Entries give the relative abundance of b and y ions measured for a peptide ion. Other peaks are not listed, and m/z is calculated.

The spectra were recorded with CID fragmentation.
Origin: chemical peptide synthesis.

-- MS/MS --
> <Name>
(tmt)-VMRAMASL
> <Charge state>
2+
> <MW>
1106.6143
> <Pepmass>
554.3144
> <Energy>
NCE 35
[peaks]
m/z: 219.134, ab: 14, assignment: y2
m/z: 290.171, ab: 3, assignment: y3
m/z: 329.239, ab: 13, assignment: b1
m/z: 344.212, ab: 7, assignment: b4++
m/z: 409.733, ab: 20, assignment: b5++
m/z: 421.212, ab: 1, assignment: y4
m/z: 445.251, ab: 45, assignment: b6++
m/z: 460.279, ab: 7, assignment: b2
m/z: 488.767, ab: 100, assignment: b7++
m/z: 492.249, ab: 3, assignment: y5
m/z: 616.380, ab: 5, assignment: b3
m/z: 648.350, ab: 6, assignment: y6
m/z: 687.417, ab: 4, assignment: b4
m/z: 779.390, ab: 29, assignment: y7
m/z: 818.458, ab: 7, assignment: b5
m/z: 889.495, ab: 10, assignment: b6
m/z: 976.527, ab: 5, assignment: b7

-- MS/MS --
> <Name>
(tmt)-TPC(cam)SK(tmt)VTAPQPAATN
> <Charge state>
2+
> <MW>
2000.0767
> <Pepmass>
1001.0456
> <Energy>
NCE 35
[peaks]
m/z: 331.218, ab: 1, assignment: b1
m/z: 428.271, ab: 3, assignment: b2
m/z: 473.235, ab: 11, assignment: y5
m/z: 588.301, ab: 1, assignment: b3
m/z: 601.294, ab: 1, assignment: y6
m/z: 616.857, ab: 4, assignment: b7++
m/z: 652.376, ab: 21, assignment: b8++
m/z: 698.347, ab: 14, assignment: y7
m/z: 700.902, ab: 1, assignment: b9++
m/z: 707.399, ab: 3, assignment: y12++
m/z: 764.932, ab: 39, assignment: b10++
m/z: 769.384, ab: 8, assignment: y8
m/z: 787.414, ab: 3, assignment: y13++
m/z: 813.458, ab: 8, assignment: b11++
m/z: 835.940, ab: 6, assignment: y14++
m/z: 848.976, ab: 49, assignment: b12++
m/z: 870.432, ab: 21, assignment: y9
m/z: 884.495, ab: 22, assignment: b13++
m/z: 935.019, ab: 100, assignment: b14++
m/z: 969.500, ab: 60, assignment: y10
m/z: 1032.591, ab: 4, assignment: b5
m/z: 1131.660, ab: 4, assignment: b6
m/z: 1232.707, ab: 8, assignment: b7
m/z: 1303.744, ab: 26, assignment: b8
m/z: 1413.790, ab: 3, assignment: y12
m/z: 1528.856, ab: 28, assignment: b10
m/z: 1670.873, ab: 7, assignment: y14

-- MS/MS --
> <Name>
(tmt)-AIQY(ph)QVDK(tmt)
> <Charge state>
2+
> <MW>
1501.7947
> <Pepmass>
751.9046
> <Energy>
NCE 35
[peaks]
m/z: 301.207, ab: 20, assignment: b1
m/z: 376.276, ab: 78, assignment: y1
m/z: 414.291, ab: 26, assignment: b2
m/z: 491.303, ab: 18, assignment: y2
m/z: 542.350, ab: 12, assignment: b3
m/z: 590.371, ab: 8, assignment: y3
m/z: 601.805, ab: 2, assignment: y7++
m/z: 718.430, ab: 12, assignment: y4
m/z: 785.380, ab: 9, assignment: b4
m/z: 913.438, ab: 10, assignment: b5
m/z: 961.459, ab: 14, assignment: y5
m/z: 1012.507, ab: 13, assignment: b6
m/z: 1089.518, ab: 5, assignment: y6
m/z: 1127.534, ab: 100, assignment: b7
m/z: 1202.602, ab: 24, assignment: y7

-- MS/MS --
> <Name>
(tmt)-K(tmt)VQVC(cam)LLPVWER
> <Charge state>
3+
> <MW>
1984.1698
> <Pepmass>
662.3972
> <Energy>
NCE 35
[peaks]
m/z: 294.218, ab: 8, assignment: b1++
m/z: 304.162, ab: 1, assignment: y2
m/z: 343.685, ab: 12, assignment: y5++
m/z: 400.227, ab: 1, assignment: y6++
m/z: 407.781, ab: 51, assignment: b3++
m/z: 456.769, ab: 5, assignment: y7++
m/z: 457.315, ab: 21, assignment: b4++
m/z: 490.241, ab: 7, assignment: y3
m/z: 537.331, ab: 61, assignment: b5++
m/z: 586.318, ab: 2, assignment: y9++
m/z: 587.428, ab: 8, assignment: b1
m/z: 589.309, ab: 4, assignment: y4
m/z: 593.873, ab: 100, assignment: b6++
m/z: 650.348, ab: 74, assignment: y10++
m/z: 686.497, ab: 72, assignment: b2
m/z: 698.941, ab: 6, assignment: b8++
m/z: 699.882, ab: 4, assignment: y11++
m/z: 748.475, ab: 28, assignment: b9++
m/z: 799.446, ab: 21, assignment: y6
m/z: 814.555, ab: 7, assignment: b3
m/z: 841.515, ab: 5, assignment: b10++
m/z: 906.036, ab: 15, assignment: b11++
m/z: 912.530, ab: 14, assignment: y7
m/z: 913.624, ab: 28, assignment: b4
m/z: 1072.561, ab: 18, assignment: y8
m/z: 1073.654, ab: 12, assignment: b5
m/z: 1171.629, ab: 9, assignment: y9
m/z: 1186.738, ab: 3, assignment: b6
m/z: 1299.822, ab: 14, assignment: b7
m/z: 1398.756, ab: 2, assignment: y11

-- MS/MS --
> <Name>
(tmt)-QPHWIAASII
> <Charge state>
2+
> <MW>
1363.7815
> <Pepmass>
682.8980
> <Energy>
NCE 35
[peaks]
m/z: 358.229, ab: 5, assignment: b1
m/z: 446.256, ab: 17, assignment: b5++
m/z: 474.292, ab: 2, assignment: y5
m/z: 481.774, ab: 52, assignment: b6++
m/z: 517.293, ab: 100, assignment: b7++
m/z: 560.809, ab: 64, assignment: b8++
m/z: 587.376, ab: 5, assignment: y6
m/z: 592.340, ab: 10, assignment: b3
m/z: 617.351, ab: 24, assignment: b9++
m/z: 778.420, ab: 7, assignment: b4
m/z: 891.504, ab: 17, assignment: b5
m/z: 962.541, ab: 5, assignment: b6
m/z: 1033.578, ab: 5, assignment: b7

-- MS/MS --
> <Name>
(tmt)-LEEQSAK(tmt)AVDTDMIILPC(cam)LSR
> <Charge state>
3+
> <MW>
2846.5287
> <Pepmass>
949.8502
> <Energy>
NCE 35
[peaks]
m/z: 343.254, ab: 3, assignment: b1
m/z: 472.297, ab: 7, assignment: b2
m/z: 601.339, ab: 7, assignment: b3
m/z: 609.323, ab: 4, assignment: y10++
m/z: 622.866, ab: 16, assignment: b7++
m/z: 632.318, ab: 21, assignment: y5
m/z: 658.385, ab: 17, assignment: b8++
m/z: 659.846, ab: 6, assignment: y11++
m/z: 707.919, ab: 22, assignment: b9++
m/z: 717.360, ab: 3, assignment: y12++
m/z: 729.398, ab: 5, assignment: b4
m/z: 745.403, ab: 13, assignment: y6
m/z: 765.432, ab: 100, assignment: b10++
m/z: 766.894, ab: 30, assignment: y13++
m/z: 802.413, ab: 4, assignment: y14++
m/z: 815.956, ab: 5, assignment: b11++
m/z: 816.430, ab: 8, assignment: b5
m/z: 858.487, ab: 14, assignment: y7
m/z: 873.470, ab: 78, assignment: b12++
m/z: 887.467, ab: 6, assignment: b6
m/z: 938.990, ab: 12, assignment: b13++
m/z: 971.571, ab: 9, assignment: y8
m/z: 981.042, ab: 2, assignment: y15++
m/z: 995.532, ab: 11, assignment: b14++
m/z: 1016.560, ab: 4, assignment: y16++
m/z: 1052.074, ab: 11, assignment: b15++
m/z: 1060.076, ab: 4, assignment: y17++
m/z: 1102.611, ab: 23, assignment: y9
m/z: 1108.616, ab: 17, assignment: b16++
m/z: 1124.106, ab: 5, assignment: y18++
m/z: 1188.627, ab: 8, assignment: y19++
m/z: 1217.638, ab: 4, assignment: y10
m/z: 1237.158, ab: 2, assignment: b18++
m/z: 1244.725, ab: 4, assignment: b7
m/z: 1253.148, ab: 5, assignment: y20++
m/z: 1315.762, ab: 2, assignment: b8
m/z: 1318.686, ab: 22, assignment: y11
m/z: 1337.216, ab: 4, assignment: b20++
m/z: 1414.831, ab: 1, assignment: b9
m/z: 1433.713, ab: 5, assignment: y12
m/z: 1532.781, ab: 3, assignment: y13
m/z: 1603.818, ab: 1, assignment: y14
m/z: 1745.932, ab: 1, assignment: b12

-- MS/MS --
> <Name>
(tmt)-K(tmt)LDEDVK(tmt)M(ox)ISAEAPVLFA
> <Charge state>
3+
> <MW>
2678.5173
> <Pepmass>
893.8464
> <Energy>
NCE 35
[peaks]
m/z: 408.273, ab: 3, assignment: b3++
m/z: 530.308, ab: 3, assignment: b5++
m/z: 546.329, ab: 4, assignment: y5
m/z: 617.366, ab: 2, assignment: y6
m/z: 700.512, ab: 1, assignment: b2
m/z: 746.408, ab: 1, assignment: y7
m/z: 758.471, ab: 2, assignment: b7++
m/z: 815.539, ab: 100, assignment: b3
m/z: 817.445, ab: 1, assignment: y8
m/z: 831.989, ab: 3, assignment: b8++
m/z: 932.047, ab: 2, assignment: b10++
m/z: 967.565, ab: 5, assignment: b11++
m/z: 1032.087, ab: 11, assignment: b12++
m/z: 1059.609, ab: 2, assignment: b5
m/z: 1067.605, ab: 62, assignment: b13++
m/z: 1165.666, ab: 30, assignment: b15++
m/z: 1222.208, ab: 29, assignment: b16++